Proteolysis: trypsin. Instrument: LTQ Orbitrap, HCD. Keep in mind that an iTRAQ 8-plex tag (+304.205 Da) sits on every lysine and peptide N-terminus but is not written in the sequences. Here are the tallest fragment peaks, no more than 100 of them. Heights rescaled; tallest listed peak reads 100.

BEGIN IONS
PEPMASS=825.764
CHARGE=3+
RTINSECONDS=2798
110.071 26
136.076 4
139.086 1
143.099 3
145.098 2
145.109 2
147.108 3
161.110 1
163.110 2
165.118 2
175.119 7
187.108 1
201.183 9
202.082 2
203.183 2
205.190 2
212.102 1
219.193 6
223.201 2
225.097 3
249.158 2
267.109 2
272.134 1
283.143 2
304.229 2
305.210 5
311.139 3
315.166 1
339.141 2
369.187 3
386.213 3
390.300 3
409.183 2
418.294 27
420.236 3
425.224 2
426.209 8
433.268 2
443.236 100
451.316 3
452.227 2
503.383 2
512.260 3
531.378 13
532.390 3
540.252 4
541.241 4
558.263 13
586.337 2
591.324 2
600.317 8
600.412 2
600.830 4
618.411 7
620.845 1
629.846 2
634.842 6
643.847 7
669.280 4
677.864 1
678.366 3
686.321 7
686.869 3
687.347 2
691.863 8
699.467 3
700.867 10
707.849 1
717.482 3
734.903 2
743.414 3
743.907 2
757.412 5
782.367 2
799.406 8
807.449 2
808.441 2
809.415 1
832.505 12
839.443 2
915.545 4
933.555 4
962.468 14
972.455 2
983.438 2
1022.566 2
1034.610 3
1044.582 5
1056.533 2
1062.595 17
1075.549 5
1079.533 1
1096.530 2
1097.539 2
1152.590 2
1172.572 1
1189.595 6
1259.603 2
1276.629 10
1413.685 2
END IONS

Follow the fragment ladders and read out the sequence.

Precursor (3+) at m/z 825.764: neutral mass 2474.270 Da.

Beginning at water plus a proton (19.018), read the y ions from the C-terminus:
y1 175.119: +156.101 = R
y3 386.213: +211.094 = a gap consistent with N + P
y4 443.236: +57.023 = G
y5 558.263: +115.027 = maybe D
y6 686.321: +128.058 = Q
y7 799.406: +113.085 = L/I
y8 962.468: +163.062 = Y
y9 1075.549: +113.081 = L/I
y10 1189.595: +114.046 = N
y11 1276.629: +87.034 = S
y12 1413.685: +137.056 = H
The gap from the last y ion to the whole peptide (MH+) is 1061.59, which corresponds to residues left unassigned

In the b series, reading runs from the N-terminus and begins at a proton (1.007):
b1 418.294: +417.287 = L/I with the terminal +304.21
b2 531.378: +113.084 = L/I
b3 618.411: +87.033 = S
b4 717.482: +99.071 = V
b5 832.505: +115.023 = D
b6 933.555: +101.050 = T
b7 1062.595: +129.040 = E

What the steps support is LLSVDTEHSNLYLQ<115.027>G<211.094>R; they leave the rest open. I and L are not distinguished.

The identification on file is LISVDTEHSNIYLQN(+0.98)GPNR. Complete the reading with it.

115.027 Da is N(+0.98), whose residues add up to 115.027.
211.094 Da is PN, whose residues add up to 211.096.
The peptide's calculated mass is 2474.271 Da.

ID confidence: almost certain, 99%
Fragment ions: 175.119 y1, 386.213 y3, 443.236 y4, 558.263 y5, 686.321 y6, 799.406 y7, 962.468 y8, 1075.549 y9, 1189.595 y10, 1276.629 y11, 1413.685 y12, 418.294 b1, 531.378 b2, 618.411 b3, 717.482 b4, 832.505 b5, 933.555 b6, 1062.595 b7, 643.847 b9^2, 700.867 b10^2, 757.412 b11^2, 272.134 y2-NH3, 369.187 y3-NH3, 425.224 y4-H2O, 426.209 y4-NH3, 541.241 y5-NH3, 1172.572 y10-NH3, 1259.603 y11-NH3, 699.467 b4-H2O, 915.545 b6-H2O, 1044.582 b7-H2O, 591.324 b8-H2O^2, 634.842 b9-H2O^2, 691.863 b10-H2O^2, 390.300 a1, 503.383 a2, 187.108 int SV, 202.082 int SN, 212.102 int PN, 225.097 int HS, 267.109 int EH, 315.166 int SNI, 339.141 int HSN, 452.227 int HSNI, 110.071 H immonium, 136.076 Y immonium, 305.210 whole tag